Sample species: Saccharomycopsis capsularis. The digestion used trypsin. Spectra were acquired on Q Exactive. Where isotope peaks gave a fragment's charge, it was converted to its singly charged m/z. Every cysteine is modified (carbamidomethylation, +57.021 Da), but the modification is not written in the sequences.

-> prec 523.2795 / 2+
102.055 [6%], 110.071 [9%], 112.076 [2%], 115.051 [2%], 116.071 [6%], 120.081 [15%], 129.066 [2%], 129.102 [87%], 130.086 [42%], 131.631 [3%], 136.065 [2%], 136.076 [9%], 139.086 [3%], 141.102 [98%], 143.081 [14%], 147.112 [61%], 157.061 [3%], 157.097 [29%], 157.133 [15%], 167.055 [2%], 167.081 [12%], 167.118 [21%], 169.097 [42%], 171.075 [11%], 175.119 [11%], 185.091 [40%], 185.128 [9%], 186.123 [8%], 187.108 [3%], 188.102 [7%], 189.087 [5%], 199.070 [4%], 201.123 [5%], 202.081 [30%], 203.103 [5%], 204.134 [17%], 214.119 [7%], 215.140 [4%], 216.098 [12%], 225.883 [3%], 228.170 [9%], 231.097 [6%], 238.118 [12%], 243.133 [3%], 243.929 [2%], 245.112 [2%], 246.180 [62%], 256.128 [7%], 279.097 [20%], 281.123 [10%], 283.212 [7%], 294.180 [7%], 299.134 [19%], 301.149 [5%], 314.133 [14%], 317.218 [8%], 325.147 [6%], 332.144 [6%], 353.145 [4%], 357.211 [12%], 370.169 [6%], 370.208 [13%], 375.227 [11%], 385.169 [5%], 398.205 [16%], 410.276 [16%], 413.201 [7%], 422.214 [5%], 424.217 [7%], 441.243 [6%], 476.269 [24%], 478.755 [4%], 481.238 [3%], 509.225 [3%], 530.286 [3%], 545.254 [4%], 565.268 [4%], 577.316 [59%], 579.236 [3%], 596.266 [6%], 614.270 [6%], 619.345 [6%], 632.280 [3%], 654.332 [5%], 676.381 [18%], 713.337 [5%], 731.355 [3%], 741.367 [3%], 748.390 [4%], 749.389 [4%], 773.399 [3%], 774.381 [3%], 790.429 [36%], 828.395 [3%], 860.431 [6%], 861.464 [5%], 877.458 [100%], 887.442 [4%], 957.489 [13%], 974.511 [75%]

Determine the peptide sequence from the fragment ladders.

Neutral precursor mass: 1044.544 Da, from m/z 523.2795 at charge 2+.

The y series goes from the C-terminus, and its starting value is water plus a proton (19.018):
y1 147.112: +128.094 = K
y2 246.180: +99.068 = V
y3 375.227: +129.047 = E
y4 476.269: +101.042 = T
y5 577.316: +101.047 = T
y6 676.381: +99.065 = V
y7 790.429: +114.048 = N
y8 877.458: +87.029 = S
y9 974.511: +97.053 = P
From the end of the y ladder to the whole peptide (MH+): 71.04 = A

We read the b series from the N-terminus, starting from a proton (1.007):
b2 169.097: +168.090 = possibly A + P (order not shown)
b3 256.128: +87.031 = S
b4 370.169: +114.041 = N

Match: APSNVTTEVK, calculated mass 1044.545 Da.

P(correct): 99%
Fragment ions: 102.055 is immonium E | 129.102 is y1-H2O | 130.086 is y1-NH3 | 141.102 is a2 | 147.112 is y1 | 157.097 is internal PS-CO | 167.081 is internal PS-H2O | 169.097 is b2 | 185.091 is internal PS | 186.123 is internal NV-CO | 201.123 is internal VT | 202.081 is internal SN | 203.103 is internal TT | 214.119 is internal NV | 228.170 is y2-H2O | 231.097 is internal TE | 238.118 is b3-H2O | 246.180 is y2 | 256.128 is b3 | 281.123 is internal PSN-H2O | 299.134 is internal PSN | 301.149 is internal SNV | 314.133 is internal TTE-H2O | 332.144 is internal TTE | 353.145 is b4-NH3 | 357.211 is y3-H2O | 370.169 is b4 | 375.227 is y3 | 398.205 is internal PSNV | 476.269 is y4 | 478.755 is y9-H2O++ | 577.316 is y5 | 676.381 is y6 | 773.399 is y7-NH3 | 790.429 is y7 | 860.431 is y8-NH3 | 877.458 is y8 | 957.489 is y9-NH3 | 974.511 is y9